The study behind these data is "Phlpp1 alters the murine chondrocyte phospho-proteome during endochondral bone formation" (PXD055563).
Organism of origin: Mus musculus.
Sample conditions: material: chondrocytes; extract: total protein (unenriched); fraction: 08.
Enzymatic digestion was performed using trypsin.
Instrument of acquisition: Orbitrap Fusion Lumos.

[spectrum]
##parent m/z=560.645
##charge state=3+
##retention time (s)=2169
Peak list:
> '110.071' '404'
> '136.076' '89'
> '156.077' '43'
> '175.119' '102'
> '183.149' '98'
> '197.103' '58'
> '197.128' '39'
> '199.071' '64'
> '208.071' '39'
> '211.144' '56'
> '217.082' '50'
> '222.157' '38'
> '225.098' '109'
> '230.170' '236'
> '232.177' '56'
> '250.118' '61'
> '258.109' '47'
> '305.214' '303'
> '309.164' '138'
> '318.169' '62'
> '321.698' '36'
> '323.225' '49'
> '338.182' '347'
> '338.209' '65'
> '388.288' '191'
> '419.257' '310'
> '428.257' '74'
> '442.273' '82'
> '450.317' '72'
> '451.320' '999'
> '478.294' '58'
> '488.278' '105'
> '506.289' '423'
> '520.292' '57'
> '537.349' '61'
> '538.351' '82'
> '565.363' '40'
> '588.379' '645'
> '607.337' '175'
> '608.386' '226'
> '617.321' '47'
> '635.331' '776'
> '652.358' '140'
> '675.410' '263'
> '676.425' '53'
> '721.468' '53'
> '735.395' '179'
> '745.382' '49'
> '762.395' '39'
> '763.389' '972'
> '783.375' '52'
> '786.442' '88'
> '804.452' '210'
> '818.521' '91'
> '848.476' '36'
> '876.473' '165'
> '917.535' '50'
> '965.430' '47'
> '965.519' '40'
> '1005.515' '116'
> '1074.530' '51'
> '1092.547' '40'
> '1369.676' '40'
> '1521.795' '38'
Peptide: (tmtpro)-NSEQIESHK(tmtpro) - high
Molecular formula: C59[13C]14H120N16[15N]4O24; Calculated mass: 1678.9135 Da; Backbone bonds with an ion: 8 of 8; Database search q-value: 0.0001; Order not fixed by the main ion series: none
Identified fragments:
m/z 110.07: imm(H)
m/z 197.10: internal-SH-28
m/z 199.07: internal-SE-18
m/z 217.08: internal-SE
m/z 225.10: internal-SH
m/z 258.11: internal-EQ
m/z 305.21: cleaved tag
m/z 338.21: y3(2+)
m/z 419.26: b1
m/z 451.32: y1
m/z 478.29: a2
m/z 488.28: b2-18
m/z 506.29: b2
m/z 588.38: y2
m/z 607.34: a3
m/z 617.32: b3-18
m/z 635.33: b3
m/z 675.41: y3
m/z 735.40: a4
m/z 745.38: b4-18
m/z 763.39: b4
m/z 786.44: y4-18
m/z 804.45: y4
m/z 848.48: a5
m/z 876.47: b5
m/z 917.54: y5
m/z 1005.52: b6
m/z 1074.53: b7-18
m/z 1092.55: b7